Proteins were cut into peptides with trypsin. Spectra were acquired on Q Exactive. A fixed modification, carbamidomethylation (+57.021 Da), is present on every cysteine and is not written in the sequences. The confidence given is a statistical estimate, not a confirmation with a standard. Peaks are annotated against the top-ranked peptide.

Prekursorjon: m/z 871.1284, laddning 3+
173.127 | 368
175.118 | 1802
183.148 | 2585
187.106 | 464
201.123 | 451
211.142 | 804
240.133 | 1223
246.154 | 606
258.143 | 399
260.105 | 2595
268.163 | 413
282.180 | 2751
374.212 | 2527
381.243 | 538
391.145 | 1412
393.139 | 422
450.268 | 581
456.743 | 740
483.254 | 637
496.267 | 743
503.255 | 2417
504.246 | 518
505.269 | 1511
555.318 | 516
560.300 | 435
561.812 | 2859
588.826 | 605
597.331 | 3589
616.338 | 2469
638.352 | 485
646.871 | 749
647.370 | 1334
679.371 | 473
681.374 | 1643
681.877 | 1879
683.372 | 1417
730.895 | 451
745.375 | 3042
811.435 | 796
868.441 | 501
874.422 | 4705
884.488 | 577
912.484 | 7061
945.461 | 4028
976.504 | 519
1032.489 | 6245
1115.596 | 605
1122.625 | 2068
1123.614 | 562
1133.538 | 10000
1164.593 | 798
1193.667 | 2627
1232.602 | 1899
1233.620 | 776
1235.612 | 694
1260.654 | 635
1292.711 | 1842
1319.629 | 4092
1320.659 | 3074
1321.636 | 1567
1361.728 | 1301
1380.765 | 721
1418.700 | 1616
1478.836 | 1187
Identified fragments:
175.118	y1
246.154	y2
374.212	y3
503.255	y4
616.338	y5
745.375	y6
874.422	y7
945.461	y8
1032.489	y9
1133.538	y10
1232.602	y11
1319.629	y12
1418.700	y13
555.318	b5
683.372	b6
811.435	b7
912.484	b8
456.743	b8++
505.269	b9++
1122.625	b10
561.812	b10++
1193.667	b11
597.331	b11++
1292.711	b12
646.871	b12++
1478.836	b14
496.267	b9-H2O++
588.826	b11-NH3++
638.352	b12-NH3++
1361.728	b13-H2O
681.374	b13-H2O++
681.877	b13-NH3++
884.488	a8
173.127	int. SL-CO
183.148	int. PI-CO
187.106	int. VS
201.123	int. SL
211.142	int. PI
240.133	int. AVS-H2O
258.143	int. AVS
282.180	int. PIA
Peptide matches:
#1 RPTSLQQTPIAVSVTSAEEIEQAR (0.99)
PTMs: none
Formula: C110H187N33O40
Error: +0.8 ppm
Measured neutral mass: 2610.363 Da
Residues whose order the peaks leave open: R1-L5